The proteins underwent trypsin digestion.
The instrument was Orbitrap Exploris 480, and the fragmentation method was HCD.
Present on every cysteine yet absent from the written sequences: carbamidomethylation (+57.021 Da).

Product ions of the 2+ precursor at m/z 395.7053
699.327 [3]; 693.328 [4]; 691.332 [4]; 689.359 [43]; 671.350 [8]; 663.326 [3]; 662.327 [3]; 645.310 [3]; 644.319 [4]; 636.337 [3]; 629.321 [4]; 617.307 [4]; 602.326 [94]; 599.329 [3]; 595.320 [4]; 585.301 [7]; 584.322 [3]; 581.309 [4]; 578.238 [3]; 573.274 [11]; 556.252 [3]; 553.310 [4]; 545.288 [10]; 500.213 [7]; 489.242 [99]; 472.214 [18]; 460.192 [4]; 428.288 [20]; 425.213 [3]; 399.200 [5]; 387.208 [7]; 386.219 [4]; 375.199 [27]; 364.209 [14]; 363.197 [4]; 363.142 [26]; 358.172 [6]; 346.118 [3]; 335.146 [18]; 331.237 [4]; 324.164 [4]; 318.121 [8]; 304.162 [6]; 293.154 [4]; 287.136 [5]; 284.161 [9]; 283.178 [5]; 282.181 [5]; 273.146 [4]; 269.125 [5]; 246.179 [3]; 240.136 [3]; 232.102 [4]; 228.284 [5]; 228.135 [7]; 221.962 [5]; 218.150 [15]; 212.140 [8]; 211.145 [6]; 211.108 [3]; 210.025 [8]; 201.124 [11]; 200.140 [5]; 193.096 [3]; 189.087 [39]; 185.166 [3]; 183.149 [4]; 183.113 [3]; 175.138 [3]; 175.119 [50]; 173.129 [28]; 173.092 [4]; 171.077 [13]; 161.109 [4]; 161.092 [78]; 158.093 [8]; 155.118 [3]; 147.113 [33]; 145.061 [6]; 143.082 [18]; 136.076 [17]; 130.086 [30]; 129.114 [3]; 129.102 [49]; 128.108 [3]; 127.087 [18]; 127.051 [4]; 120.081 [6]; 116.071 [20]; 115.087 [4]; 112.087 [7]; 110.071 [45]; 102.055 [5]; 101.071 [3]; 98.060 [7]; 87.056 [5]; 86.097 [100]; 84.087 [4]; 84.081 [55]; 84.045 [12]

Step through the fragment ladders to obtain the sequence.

The precursor ion at m/z 395.7053 carries charge 2+, so its neutral mass is 789.396 Da.

The y-ion series, read from the C-terminus, with a start of 19.018 (water plus a proton):
y1 175.119: +156.101 = R
y2 304.162: +129.043 = E
y3 375.199: +71.037 = A
y4 489.242: +114.043 = N
y5 602.326: +113.084 = L/I
y6 689.359: +87.033 = S
From the last y ion to the whole peptide (MH+): 101.04 = T

The match is the peptide TSLNAER. Its calculated mass is 789.398 Da. Telling L from I takes more than these masses.

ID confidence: 99%
Fragment matches: {"E-H2O immonium": 84.045, "L/I immonium": 86.097, "N immonium": 87.056, "E immonium": 102.055, "R-NH3 immonium": 112.087, "R immonium": 129.114, "y1-NH3+": 158.093, "a2+": 161.092, "b2-H2O+": 171.077, "int SL-CO": 173.129, "y1+": 175.119, "int SL-H2O": 183.113, "b2+": 189.087, "int LN-CO": 200.140, "int SL": 201.124, "int LN": 228.135, "b3-H2O+": 284.161, "y2-NH3+": 287.136, "y5-NH3++": 293.154, "y2+": 304.162, "y3-NH3+": 358.172, "y3+": 375.199, "y4-NH3+": 472.214, "y4+": 489.242, "y5-NH3+": 585.301, "y5+": 602.326, "y6-H2O+": 671.350, "y6+": 689.359}